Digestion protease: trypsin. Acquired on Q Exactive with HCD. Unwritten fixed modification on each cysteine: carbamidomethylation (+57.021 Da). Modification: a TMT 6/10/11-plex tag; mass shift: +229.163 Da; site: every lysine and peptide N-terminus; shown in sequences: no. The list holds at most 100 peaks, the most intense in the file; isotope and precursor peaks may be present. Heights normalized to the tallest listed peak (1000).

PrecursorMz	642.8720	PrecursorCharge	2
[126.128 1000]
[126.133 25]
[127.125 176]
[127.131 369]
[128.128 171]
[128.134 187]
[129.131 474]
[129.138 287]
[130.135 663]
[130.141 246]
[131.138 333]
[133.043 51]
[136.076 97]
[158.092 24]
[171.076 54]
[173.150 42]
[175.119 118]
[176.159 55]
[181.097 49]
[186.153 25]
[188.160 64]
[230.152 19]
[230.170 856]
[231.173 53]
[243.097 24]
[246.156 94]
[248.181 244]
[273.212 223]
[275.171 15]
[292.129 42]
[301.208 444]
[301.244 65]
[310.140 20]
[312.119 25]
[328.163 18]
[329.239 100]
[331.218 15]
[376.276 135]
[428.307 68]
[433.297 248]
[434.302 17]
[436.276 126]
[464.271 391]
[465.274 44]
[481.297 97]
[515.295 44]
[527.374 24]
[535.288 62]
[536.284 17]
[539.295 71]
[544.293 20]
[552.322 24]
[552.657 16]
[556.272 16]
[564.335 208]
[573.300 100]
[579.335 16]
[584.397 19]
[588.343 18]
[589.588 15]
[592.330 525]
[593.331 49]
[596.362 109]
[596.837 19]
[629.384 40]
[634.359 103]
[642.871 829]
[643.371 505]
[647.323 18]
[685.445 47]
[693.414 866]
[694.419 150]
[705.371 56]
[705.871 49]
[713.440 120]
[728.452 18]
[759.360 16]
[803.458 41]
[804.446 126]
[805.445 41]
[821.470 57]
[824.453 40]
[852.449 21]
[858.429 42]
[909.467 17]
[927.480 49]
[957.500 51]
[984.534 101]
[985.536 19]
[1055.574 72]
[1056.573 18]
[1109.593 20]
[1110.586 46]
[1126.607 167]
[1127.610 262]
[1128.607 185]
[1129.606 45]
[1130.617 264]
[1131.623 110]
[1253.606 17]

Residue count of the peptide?
7 residues long.

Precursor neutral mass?
1283.729 Da, from (m/z − 1.00728) × 2.

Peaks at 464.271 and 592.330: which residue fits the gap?
Observed difference: 128.059. Matching residue: glutamine (Q). Residue mass: 128.059.

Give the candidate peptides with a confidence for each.
AYQPYGK 99%

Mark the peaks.
376.276 y1, 433.297 y2, 596.362 y3, 693.414 y4, 821.470 y5, 984.534 y6, 301.208 b1, 464.271 b2, 592.330 b3, 852.449 b5, 909.467 b6, 579.335 y3-NH3, 804.446 y5-NH3, 273.212 a1, 436.276 a2, 564.335 a3, 824.453 a5, 634.359 parent-NH3²⁺, 642.871 parent²⁺, 292.129 int. YQ, 136.076 Imm-Y, 230.170 cleaved tag, 126.128 reporter ion, 126.133 reporter ion, 127.125 reporter ion, 127.131 reporter ion, 128.128 reporter ion, 128.134 reporter ion, 129.131 reporter ion, 129.138 reporter ion, 130.135 reporter ion, 130.141 reporter ion, 131.138 reporter ion, 231.173 cleaved tag+i, 434.302 y2+i, 465.274 b2+i, 593.331 b3+i, 643.371 parent²⁺+i, 694.419 y4+i, 805.445 y5-NH3+i, 985.536 y6+i

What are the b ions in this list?
b1, b2, b3, b5 and b6.

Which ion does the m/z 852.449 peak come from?
The ion b5 accounts for m/z 852.449: the first 5 residues (AYQPY), charge 1+.

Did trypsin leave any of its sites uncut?
Zero missed sites.

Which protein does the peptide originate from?
Protein kinase C alpha type (PRKCA, P17252), residues 511 to 517 (other genes whose proteins hold it: 2).